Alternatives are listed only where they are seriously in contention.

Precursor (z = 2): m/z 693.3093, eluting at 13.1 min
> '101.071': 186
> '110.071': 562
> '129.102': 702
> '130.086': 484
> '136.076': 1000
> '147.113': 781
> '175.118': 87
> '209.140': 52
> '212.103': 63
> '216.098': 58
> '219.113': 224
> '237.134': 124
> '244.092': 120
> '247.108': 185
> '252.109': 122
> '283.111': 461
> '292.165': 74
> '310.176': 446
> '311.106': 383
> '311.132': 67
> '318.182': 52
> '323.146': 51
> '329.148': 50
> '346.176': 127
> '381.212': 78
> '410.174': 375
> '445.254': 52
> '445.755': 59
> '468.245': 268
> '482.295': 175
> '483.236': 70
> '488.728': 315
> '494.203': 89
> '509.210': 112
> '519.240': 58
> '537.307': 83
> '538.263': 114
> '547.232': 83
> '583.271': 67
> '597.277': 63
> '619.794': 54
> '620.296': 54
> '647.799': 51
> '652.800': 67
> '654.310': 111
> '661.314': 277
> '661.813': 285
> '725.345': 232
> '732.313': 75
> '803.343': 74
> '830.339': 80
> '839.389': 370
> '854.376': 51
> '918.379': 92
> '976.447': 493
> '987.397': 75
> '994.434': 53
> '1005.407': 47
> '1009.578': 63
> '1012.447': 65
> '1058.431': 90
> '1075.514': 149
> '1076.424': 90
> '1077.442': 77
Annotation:
147.11  y1+
310.18  y2+
381.21  y3+
468.25  y4+
583.27  y5+
654.31  y6+
725.35  y7+
839.39  y8+
976.45  y9+
488.73  y9++
1075.51  y10+
538.26  y10++
619.79  y11++
311.11  b2+
410.17  b3+
547.23  b4+
732.31  b6+
803.34  b7+
918.38  b8+
1005.41  b9+
129.10  y1-H2O+
130.09  y1-NH3+
292.17  y2-H2O+
247.11  b2-CH4SO+
346.18  b3-CH4SO+
483.24  b4-CH4SO+
597.28  b5-CH4SO+
854.38  b8-CH4SO+
987.40  b9-H2O+
494.20  b9-H2O++
1012.45  b10-CH4SO+
1058.43  b10-H2O+
283.11  a2+
519.24  a4+
661.31  prec-CH4SO++
209.14  internal VH-CO
237.13  internal VH
252.11  internal HN
323.15  internal HNA
110.07  immonium H
136.08  immonium Y
620.30  y11++ isotope
661.81  prec-CH4SO++ isotope
Assignment: M[+15.9949]YVHNAADSAYK, 90%
PTMs: oxidation on M1
Molecular formula: C60H88N16O20S
Theoretical neutral mass: 1384.6082 Da
Error: -3.0 ppm
Explained intensity: 84%
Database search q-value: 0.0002
Protein: Chlor_Arch_YYY domain-containing protein (Cthe_1431, A3DFD3)
Protein positions: 569-580
Protein's organism: Acetivibrio thermocellus
Residues whose order the peaks leave open: none

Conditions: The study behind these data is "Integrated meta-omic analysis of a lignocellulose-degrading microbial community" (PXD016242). Digestion: trypsin. Precursors were fragmented using HCD; instrument: Q Exactive.